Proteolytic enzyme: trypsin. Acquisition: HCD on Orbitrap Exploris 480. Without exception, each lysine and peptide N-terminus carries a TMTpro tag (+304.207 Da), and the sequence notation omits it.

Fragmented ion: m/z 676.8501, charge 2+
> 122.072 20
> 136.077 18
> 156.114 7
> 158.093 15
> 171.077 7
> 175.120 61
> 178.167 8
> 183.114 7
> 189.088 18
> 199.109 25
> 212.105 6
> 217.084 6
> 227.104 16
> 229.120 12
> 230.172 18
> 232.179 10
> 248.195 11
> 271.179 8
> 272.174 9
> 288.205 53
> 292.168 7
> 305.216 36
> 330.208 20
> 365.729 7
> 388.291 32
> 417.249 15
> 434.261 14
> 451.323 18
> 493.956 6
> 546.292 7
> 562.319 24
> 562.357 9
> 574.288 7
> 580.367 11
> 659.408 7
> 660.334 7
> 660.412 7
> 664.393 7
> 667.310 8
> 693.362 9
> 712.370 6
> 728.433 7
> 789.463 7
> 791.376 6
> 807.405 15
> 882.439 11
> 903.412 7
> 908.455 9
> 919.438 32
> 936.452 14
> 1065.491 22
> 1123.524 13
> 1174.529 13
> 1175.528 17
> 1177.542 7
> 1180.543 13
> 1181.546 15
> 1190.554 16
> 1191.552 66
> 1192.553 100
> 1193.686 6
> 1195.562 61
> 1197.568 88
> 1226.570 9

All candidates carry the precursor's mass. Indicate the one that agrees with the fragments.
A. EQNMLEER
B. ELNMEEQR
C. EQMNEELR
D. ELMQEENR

C. Counting the matched b and y ions gives 7 for A, 3 for B, 13 for C and 3 for D.

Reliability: very strong, 99%
Ions assigned: 175.120 y1, 288.205 y2, 305.216 cleaved tag, 919.438 y7, 562.319 b2, 1065.491 b6, 417.249 y3, 807.405 b4, 158.093 y1-NH3, 434.261 b1, 936.452 b5, 908.455 a5, 693.362 b3, 271.179 y2-NH3, 660.334 y5, 546.292 y4, 791.376 y6